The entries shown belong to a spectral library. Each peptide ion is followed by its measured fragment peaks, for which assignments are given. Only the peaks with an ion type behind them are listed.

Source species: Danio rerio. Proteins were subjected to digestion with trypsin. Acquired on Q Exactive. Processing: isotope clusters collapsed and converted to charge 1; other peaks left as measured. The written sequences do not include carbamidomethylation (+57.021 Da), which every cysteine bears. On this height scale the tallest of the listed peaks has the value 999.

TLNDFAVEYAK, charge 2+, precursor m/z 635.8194
102.055	26	E immonium
120.081	89	F immonium
129.102	97	y1-H2O
130.086	40	y1-NH3
136.076	114	Y immonium
143.118	50	int(AV-CO)
147.113	116	y1
171.112	21	int(AV)
187.144	999	a2
197.129	19	b2-H2O
200.140	14	y2-H2O
201.123	29	y2-NH3
202.082	34	int(ND-CO)
211.107	15	int(VE-H2O)
215.139	169	b2
218.150	50	y2
219.114	15	int(FA)
228.134	15	int(LN)
229.118	20	int(VE)
230.077	51	int(ND)
235.108	16	int(YA)
263.104	12	int(DF)
300.156	24	int(AVE)
329.183	14	b3
334.140	20	int(DFA)
377.145	61	int(NDF)
381.213	93	y3
426.198	13	b4-H2O
448.181	52	int(NDFA)
463.220	12	y8-NH3++
492.243	14	y4-H2O
510.256	119	y4
609.326	87	y5
680.362	126	y6
827.427	107	y7
942.454	83	y8
1039.466	45	y9-NH3
1056.500	260	y9
Reliability: 0.99

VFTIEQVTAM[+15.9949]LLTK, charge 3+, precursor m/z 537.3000
101.071	323	Q immonium
102.055	128	E immonium
120.081	999	F immonium
129.102	236	y1-H2O
130.086	143	y1-NH3
147.113	289	y1
219.149	407	a2
247.144	191	b2
248.161	140	y2
330.183	115	b3-H2O
332.164	94	int(AM[+15.9949]L)
348.192	142	b3
361.243	67	y3
433.212	68	int(TAM[+15.9949]L)
443.261	70	b4-H2O
474.329	70	y4
572.305	63	b5-H2O
621.362	144	y5
628.402	111	y6-CH4SO
692.402	267	y6
729.447	242	y7-CH4SO
793.446	519	y7
892.509	77	y8
Reliability: 0.99

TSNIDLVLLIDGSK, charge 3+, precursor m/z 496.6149
129.102	161	y1-H2O
130.086	83	y1-NH3
147.113	134	y1
161.092	89	a2
185.164	62	int(LV-CO)
189.086	37	b2
199.180	362	int(LL-CO)
200.139	77	int(NI-CO)
201.123	69	int(ID-CO)
202.081	59	int(SN)
213.160	50	int(LV)
216.135	34	y2-H2O
227.175	191	int(LL)
228.134	59	int(NI)
229.118	103	int(ID)
234.145	142	y2
273.155	51	y3-H2O
285.119	51	b3-H2O
286.139	57	int(IDG)
291.166	743	y3
303.129	100	b3
315.166	43	int(SNI)
328.186	49	int(DLV)
342.203	73	int(IDL)
343.162	154	int(NID)
373.169	23	int(IDGS)
388.221	39	a4
406.193	587	y4
416.213	100	b4
430.193	54	int(SNID)
501.266	82	y5-H2O
513.226	138	b5-H2O
514.217	62	b5-NH3
519.276	929	y5
531.242	280	b5
616.329	47	a6
626.312	83	b6-H2O
627.299	90	b6-NH3
632.360	999	y6
644.322	300	b6
725.383	26	b7-H2O
726.366	62	b7-NH3
743.395	164	b7
745.444	882	y7
844.513	80	y8
Reliability: 0.99

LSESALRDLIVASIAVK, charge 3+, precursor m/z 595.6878
102.055	102	E immonium
129.102	175	y1-H2O
130.086	138	y1-NH3
143.118	49	int(VA-CO)
147.113	241	y1
159.076	33	int(SA)
171.113	47	int(VA)
173.128	335	a2
183.113	88	b2-H2O
185.165	49	int(IV-CO)
189.087	30	int(SE-CO)
199.071	46	int(SE-H2O)
199.180	151	int(LI-CO)
201.123	240	b2
213.160	36	int(IV)
217.082	46	int(SE)
227.175	108	int(LI)
246.181	183	y2
254.149	32	int(SAL-H2O)
272.159	63	int(SAL)
284.197	70	int(IVA)
312.154	85	b3-H2O
317.217	141	y3
343.198	57	int(ASIA)
430.304	35	y4
436.725	31	b8++
517.335	117	y5
588.370	211	y6
687.440	220	y7
872.447	161	b8
957.532	178	a9
985.527	204	b9
1070.618	40	a10
1098.610	109	b10
1297.812	55	y12
1368.852	81	y13
1455.885	422	y14
1584.930	522	y15
1653.932	103	y16-H2O
1671.962	999	y16
Reliability: 0.99

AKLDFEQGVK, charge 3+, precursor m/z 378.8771
101.071	91	Q immonium
102.055	266	E immonium
120.081	850	F immonium
129.102	999	y1-H2O
130.086	282	y1-NH3
147.113	533	y1
183.113	53	b2-NH3
200.139	96	b2
246.181	51	y2
285.158	104	int(QGV)
295.214	33	b3-H2O
303.203	177	y3
357.215	37	int(KLD)
413.253	77	y4-H2O
414.236	192	y4-NH3
428.250	130	b4
431.261	73	y4
542.293	55	y5-H2O
547.323	60	a5
560.306	53	y5
575.319	96	b5
Reliability: 0.99